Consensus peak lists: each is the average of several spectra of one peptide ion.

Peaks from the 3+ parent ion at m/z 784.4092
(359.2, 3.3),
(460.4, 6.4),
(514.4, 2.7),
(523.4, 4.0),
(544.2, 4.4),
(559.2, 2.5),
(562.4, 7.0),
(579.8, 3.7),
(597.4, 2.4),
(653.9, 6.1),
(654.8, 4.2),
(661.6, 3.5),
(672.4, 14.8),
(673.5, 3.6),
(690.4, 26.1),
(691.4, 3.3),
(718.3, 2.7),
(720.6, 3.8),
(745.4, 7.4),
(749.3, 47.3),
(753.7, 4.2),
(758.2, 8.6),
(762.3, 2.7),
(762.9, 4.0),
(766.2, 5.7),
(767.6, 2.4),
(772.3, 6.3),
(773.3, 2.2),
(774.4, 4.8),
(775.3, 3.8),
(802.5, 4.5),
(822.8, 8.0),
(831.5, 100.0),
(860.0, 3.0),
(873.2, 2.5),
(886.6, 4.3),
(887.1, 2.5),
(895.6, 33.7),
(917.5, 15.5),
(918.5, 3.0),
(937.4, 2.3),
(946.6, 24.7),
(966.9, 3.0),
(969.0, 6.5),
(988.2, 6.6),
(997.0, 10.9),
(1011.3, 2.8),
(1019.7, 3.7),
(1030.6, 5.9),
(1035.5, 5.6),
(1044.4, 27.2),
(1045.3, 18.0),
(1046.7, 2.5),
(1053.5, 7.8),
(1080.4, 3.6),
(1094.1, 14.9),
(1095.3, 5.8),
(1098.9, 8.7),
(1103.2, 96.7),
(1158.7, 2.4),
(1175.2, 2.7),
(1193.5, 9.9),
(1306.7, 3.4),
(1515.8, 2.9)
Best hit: ISLTFQPNEYLQDDNLTLVK, 0.99
PTMs: none; Molecular formula: C106H167N25O35; Calculated mass: 2350.2056 Da; Bond coverage: 13 of 19; Protein match: Putative nucleosome assembly protein C36B7.08c (SPBC36B7.08c, Q9HGN2); Location: 94-113; Order not fixed by the main ion series: I1-L3, P7-E9, D14-L16
Peaks accounted for:
(359.2, 3.3) (y3),
(460.4, 6.4) (y4),
(514.4, 2.7) (?),
(523.4, 4.0) (y9^2+),
(544.2, 4.4) (?),
(559.2, 2.5) (?),
(562.4, 7.0) (b5),
(579.8, 3.7) (y10^2+),
(597.4, 2.4) (b10^2+),
(653.9, 6.1) (b11^2+),
(654.8, 4.2) (?),
(661.6, 3.5) (y11^2+),
(672.4, 14.8) (b6-H2O),
(673.5, 3.6) (b6-H2O iso1),
(690.4, 26.1) (b6),
(691.4, 3.3) (b6 iso1),
(718.3, 2.7) (?),
(720.6, 3.8) (?),
(745.4, 7.4) (?),
(749.3, 47.3) (?),
(753.7, 4.2) (?),
(758.2, 8.6) (?),
(762.3, 2.7) (?),
(762.9, 4.0) (?),
(766.2, 5.7) (?),
(767.6, 2.4) (?),
(772.3, 6.3) (?),
(773.3, 2.2) (?),
(774.4, 4.8) (?),
(775.3, 3.8) (?),
(802.5, 4.5) (y7),
(822.8, 8.0) (?),
(831.5, 100.0) (y14^2+),
(860.0, 3.0) (?),
(873.2, 2.5) (?),
(886.6, 4.3) (?),
(887.1, 2.5) (?),
(895.6, 33.7) (y15^2+),
(917.5, 15.5) (y8),
(918.5, 3.0) (y8 iso1),
(937.4, 2.3) (?),
(946.6, 24.7) (b16^2+),
(966.9, 3.0) (?),
(969.0, 6.5) (y16^2+),
(988.2, 6.6) (?),
(997.0, 10.9) (b17^2+),
(1011.3, 2.8) (?),
(1019.7, 3.7) (y17^2+),
(1030.6, 5.9) (b9),
(1035.5, 5.6) (?),
(1044.4, 27.2) (b18-H2O^2+),
(1045.3, 18.0) (?),
(1046.7, 2.5) (?),
(1053.5, 7.8) (b18^2+),
(1080.4, 3.6) (?),
(1094.1, 14.9) (b19-H2O^2+),
(1095.3, 5.8) (?),
(1098.9, 8.7) (?),
(1103.2, 96.7) (b19^2+),
(1158.7, 2.4) (y10),
(1175.2, 2.7) (?),
(1193.5, 9.9) (b10),
(1306.7, 3.4) (b11),
(1515.8, 2.9) (?)

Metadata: Material from Schizosaccharomyces pombe was analysed. Precursors were fragmented using CID. Expect fragment mass errors of up to 0.5 m/z.